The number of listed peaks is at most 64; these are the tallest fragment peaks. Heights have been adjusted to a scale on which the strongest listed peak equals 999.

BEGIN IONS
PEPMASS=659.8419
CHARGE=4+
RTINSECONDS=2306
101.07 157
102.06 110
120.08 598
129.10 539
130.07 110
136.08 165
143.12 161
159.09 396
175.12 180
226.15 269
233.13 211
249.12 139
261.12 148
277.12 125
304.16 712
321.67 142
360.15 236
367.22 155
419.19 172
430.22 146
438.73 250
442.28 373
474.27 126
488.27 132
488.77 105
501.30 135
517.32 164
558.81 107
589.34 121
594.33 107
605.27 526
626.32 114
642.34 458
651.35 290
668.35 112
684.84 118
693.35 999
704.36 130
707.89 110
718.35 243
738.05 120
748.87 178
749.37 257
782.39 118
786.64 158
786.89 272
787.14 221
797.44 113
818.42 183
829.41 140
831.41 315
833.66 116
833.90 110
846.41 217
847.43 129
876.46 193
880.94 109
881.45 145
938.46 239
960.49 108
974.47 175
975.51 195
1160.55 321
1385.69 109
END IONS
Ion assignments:
y1	175.12
y2	304.16
y3	419.19
y4	605.27
y5	718.35
y6	846.41
y7	974.47
y8	1160.55
y9^3	430.22
y10	1385.69
y10^2	693.35
y12^2	831.41
y13^2	880.94
y14^2	938.46
b2^2	129.10
b4	517.32
b7	876.46
b7^2	438.73
b8^2	488.27
b10^2	626.32
y10-17^2	684.84
y11-18^2	748.87
internal-KP	226.15
internal-PY-28	233.13
internal-FE-28	249.12
internal-PY	261.12
internal-FE	277.12
internal-PFD	360.15
internal-PKWQQ	668.35
Q immonium	101.07
E immonium	102.06
F immonium	120.08
Y immonium	136.08
W immonium	159.09
y11-18^2 13C	749.37
y13^2 13C	881.45
Peptide: KKPYPFDVFEPKWQQIWDER
Posterior probability: 99%
Intensity explained: 67% | Bond coverage: 15 of 19 | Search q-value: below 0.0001

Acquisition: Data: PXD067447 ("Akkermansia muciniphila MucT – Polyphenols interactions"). The biological source of the sample is Akkermansia muciniphila ATCC BAA-835. Sample details: strain: MucT (ATCC BAA-835); material: cells; medium: basal medium; treatment: vehicle control; time: 12 h. Digestion enzyme: trypsin. Peptides were fragmented with HCD and the spectra were recorded on Orbitrap Exploris 480.